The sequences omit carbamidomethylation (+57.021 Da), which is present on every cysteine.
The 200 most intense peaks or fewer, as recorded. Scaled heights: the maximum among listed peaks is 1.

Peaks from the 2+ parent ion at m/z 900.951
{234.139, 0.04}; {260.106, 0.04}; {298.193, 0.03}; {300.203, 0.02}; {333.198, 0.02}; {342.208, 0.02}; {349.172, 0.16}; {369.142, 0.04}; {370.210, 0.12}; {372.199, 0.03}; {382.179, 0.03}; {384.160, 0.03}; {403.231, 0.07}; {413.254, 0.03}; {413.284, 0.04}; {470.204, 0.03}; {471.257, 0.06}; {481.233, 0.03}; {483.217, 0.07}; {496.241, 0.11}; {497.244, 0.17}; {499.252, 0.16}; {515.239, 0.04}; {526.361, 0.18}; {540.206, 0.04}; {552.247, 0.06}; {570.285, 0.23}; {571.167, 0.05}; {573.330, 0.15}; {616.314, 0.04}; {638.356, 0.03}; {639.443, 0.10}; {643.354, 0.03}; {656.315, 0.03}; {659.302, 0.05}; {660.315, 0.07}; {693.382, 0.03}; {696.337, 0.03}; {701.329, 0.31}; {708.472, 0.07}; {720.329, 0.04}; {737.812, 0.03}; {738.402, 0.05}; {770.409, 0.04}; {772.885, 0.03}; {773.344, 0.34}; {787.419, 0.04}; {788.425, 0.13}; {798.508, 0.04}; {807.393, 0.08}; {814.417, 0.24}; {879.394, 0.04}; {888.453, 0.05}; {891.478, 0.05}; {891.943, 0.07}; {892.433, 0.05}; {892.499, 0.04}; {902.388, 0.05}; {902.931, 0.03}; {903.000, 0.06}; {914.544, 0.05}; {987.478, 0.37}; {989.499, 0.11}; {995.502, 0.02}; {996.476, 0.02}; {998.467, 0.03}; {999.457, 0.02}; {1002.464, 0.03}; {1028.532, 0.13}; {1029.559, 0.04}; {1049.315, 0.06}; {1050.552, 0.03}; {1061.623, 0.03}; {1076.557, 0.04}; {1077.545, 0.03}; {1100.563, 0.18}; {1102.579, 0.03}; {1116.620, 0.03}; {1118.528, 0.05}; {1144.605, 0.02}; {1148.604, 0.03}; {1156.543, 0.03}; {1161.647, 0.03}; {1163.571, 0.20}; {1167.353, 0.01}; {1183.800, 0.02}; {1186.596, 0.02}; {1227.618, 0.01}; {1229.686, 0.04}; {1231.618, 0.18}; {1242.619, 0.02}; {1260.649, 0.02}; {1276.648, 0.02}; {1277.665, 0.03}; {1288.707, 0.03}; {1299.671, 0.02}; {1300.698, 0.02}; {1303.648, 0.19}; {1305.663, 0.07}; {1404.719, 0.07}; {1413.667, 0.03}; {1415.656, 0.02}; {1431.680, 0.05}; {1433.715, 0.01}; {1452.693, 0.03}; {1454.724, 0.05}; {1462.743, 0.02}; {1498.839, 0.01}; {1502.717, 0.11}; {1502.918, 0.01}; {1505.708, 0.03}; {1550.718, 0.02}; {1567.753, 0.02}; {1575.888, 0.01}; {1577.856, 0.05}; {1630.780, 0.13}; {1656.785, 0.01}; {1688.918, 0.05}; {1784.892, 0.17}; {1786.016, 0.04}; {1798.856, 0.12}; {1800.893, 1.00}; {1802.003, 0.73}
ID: GLQAEAMLK(+86.04)NYFDSK
Probability: 90%
Next best: none found
PTMs: hydroxyisobutyrylation on K9
Intensity explained: 46%
Bond coverage: 12 of 14
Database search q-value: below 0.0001
Protein's organism: Mus musculus
Precursor neutral mass: 1799.887 Da
Stretches of unproven order: G1-L2, S14-K15
What each peak is: 349.172: y3, 370.210: b4, 471.257: a5, 481.233: b5-H2O, 496.241: y4, 499.252: b5, 540.206: int. NYFD, 570.285: b6, 616.314: y9++, 659.302: y5, 701.329: b7, 773.344: y6, 807.393: y13-NH3++, 814.417: b8, 891.943: p-H2O++, 892.433: p-NH3++, 987.478: y7, 1028.532: b9, 1100.563: y8, 1231.618: y9, 1305.663: b11, 1413.667: y11-H2O, 1431.680: y11, 1452.693: b12, 1502.717: y12, 1550.718: b13-NH3, 1567.753: b13, 1630.780: y13, 1800.893: p

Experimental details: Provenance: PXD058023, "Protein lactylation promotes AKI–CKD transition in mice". Sampled organism(s): Mus musculus. Sample conditions: material: kidney. Enzyme used for proteolysis: trypsin. Note that the instrument was timsTOF Pro. The software merged each recognised isotope cluster into one peak at charge 1.